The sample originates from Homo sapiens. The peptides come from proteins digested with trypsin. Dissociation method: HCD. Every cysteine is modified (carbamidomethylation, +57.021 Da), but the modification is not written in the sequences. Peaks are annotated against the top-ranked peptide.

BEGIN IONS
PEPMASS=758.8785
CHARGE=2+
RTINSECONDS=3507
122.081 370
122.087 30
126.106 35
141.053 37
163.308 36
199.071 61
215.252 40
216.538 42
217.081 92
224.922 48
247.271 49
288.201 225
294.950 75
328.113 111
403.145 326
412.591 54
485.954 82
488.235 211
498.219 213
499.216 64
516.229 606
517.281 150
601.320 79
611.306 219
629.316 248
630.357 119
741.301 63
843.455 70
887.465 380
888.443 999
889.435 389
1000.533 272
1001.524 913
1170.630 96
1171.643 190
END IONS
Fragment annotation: 288.20 [y2 +LR], 517.28 [y4 +ND], 630.36 [y5 +I], 888.44 [y7 +Q(+0.98)E], 1001.52 [y8 +I], 1171.64 [y10 +GL], 217.08 [b2 +DT], 403.15 [b4 +EG], 516.23 [b5 +L], 629.32 [b6 +I], 199.07 [b2-H2O], 328.11 [b3-H2O], 498.22 [b5-H2O], 611.31 [b6-H2O], 488.24 [a5], 601.32 [a6]
Proposed sequence: DTEGLIQ(+0.98)EINDLR (prob. 0.98)
Molecular formula: C63H105N17O26; Calculated mass: 1515.7417 Da; Backbone bonds with an ion: 8 of 12; Source protein: Liprin-beta-1 (PPFIBP1, Q86W92); Position in protein: 199-211; Organism: Homo sapiens; Observed mass: 1515.742 Da